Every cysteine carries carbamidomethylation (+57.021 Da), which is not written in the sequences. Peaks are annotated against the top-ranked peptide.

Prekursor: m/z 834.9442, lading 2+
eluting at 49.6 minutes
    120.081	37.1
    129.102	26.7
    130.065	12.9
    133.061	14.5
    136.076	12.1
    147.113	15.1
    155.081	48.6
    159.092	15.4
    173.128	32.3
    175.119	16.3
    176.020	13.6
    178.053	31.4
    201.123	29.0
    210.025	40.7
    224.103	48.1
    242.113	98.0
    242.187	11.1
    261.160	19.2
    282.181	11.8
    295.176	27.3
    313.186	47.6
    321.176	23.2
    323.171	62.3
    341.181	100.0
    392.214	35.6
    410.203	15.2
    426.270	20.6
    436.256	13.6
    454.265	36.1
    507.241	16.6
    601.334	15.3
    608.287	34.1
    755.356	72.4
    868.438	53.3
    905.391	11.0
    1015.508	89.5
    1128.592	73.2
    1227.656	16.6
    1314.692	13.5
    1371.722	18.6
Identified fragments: 147.113 y1 +K, 321.176 y3 +SS, 392.214 y4 +A, 507.241 y5 +D, 608.287 y6 +T, 755.356 y7 +F, 868.438 y8 +L, 1015.508 y9 +F, 1128.592 y10 +I, 1227.656 y11 +V, 1314.692 y12 +S, 1371.722 y13 +G, 201.123 b2 +LS, 129.102 y1-H2O, 173.128 a2, 155.081 internal PG, 224.103 internal SPG-H2O, 242.113 internal SPG, 261.160 internal IF, 341.181 internal PGSV, 454.265 internal PGSVI, 601.334 internal PGSVIF, 120.081 imm(F)
Best candidate: LSPGSVIFLFTDASSK
Conf.: 99%
PTMs: none; Elemental formula: C77H121N17O24; Calculated monoisotopic mass: 1667.8770 Da; Backbone bonds with an ion: 13 of 15; Observed mass: 1667.874 Da

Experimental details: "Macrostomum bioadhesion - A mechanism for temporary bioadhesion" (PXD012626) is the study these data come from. The sample originates from Macrostomum lignano. The sample: strain: DV1; material: adhesive footprints. Digested with trypsin. The fragmentation method was HCD, and the measurements were made on Q Exactive.